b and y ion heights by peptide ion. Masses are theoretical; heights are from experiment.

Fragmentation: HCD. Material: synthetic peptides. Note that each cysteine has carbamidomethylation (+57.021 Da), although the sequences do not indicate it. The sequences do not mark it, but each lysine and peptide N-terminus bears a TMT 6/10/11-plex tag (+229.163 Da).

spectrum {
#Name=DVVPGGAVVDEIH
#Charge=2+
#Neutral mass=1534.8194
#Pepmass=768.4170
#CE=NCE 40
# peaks
  [1138.631 200] = b10
  [924.535 400] = b8
  [825.467 1500] = b7
  [697.408 100] = b5
  [543.334 4099] = b3
  [513.230 100] = y4
  [444.266 3798] = b2
  [345.197 3601] = b1
  [269.161 1000] = y2
  [156.077 9999] = y1
}

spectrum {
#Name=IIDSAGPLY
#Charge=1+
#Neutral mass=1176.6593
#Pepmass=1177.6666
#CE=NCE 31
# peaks
  [996.593 3798] = b8
  [883.509 1300] = b7
  [786.456 7597] = b6
  [729.434 6801] = b5
  [658.397 6098] = b4
  [571.365 9999] = b3
  [456.338 3100] = b2
  [449.239 500] = y4
  [392.218 700] = y3
  [343.254 3899] = b1
}

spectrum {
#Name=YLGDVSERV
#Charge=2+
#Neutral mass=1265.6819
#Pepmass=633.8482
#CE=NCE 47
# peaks
  [874.463 400] = y8
  [864.466 500] = b6
  [777.434 1000] = b5
  [761.379 400] = y7
  [678.366 9999] = b4
  [589.330 2800] = y5
  [563.339 1400] = b3
  [506.318 1400] = b2
  [490.262 6201] = y4
  [403.230 300] = y3
  [393.234 4299] = b1
  [274.187 1800] = y2
  [118.086 300] = y1
}

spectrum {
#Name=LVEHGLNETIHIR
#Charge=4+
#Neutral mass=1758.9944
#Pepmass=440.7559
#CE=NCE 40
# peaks
  [1052.585 400] = y9
  [882.479 800] = y7
  [878.530 300] = b6
  [768.436 600] = y6
  [765.446 1100] = b5
  [708.424 1100] = b4
  [639.394 1300] = y5
  [571.365 9999] = b3
  [561.311 400] = b8^2
  [538.346 2099] = y4
  [496.790 2600] = b7^2
  [442.323 4899] = b2
  [439.768 1200] = b6^2
  [425.262 6498] = y3
  [383.226 9101] = b5^2
  [354.716 6601] = b4^2
  [343.254 6401] = b1
  [288.203 4299] = y2
  [269.677 200] = y4^2
  [213.135 2800] = y3^2
  [175.119 5497] = y1
}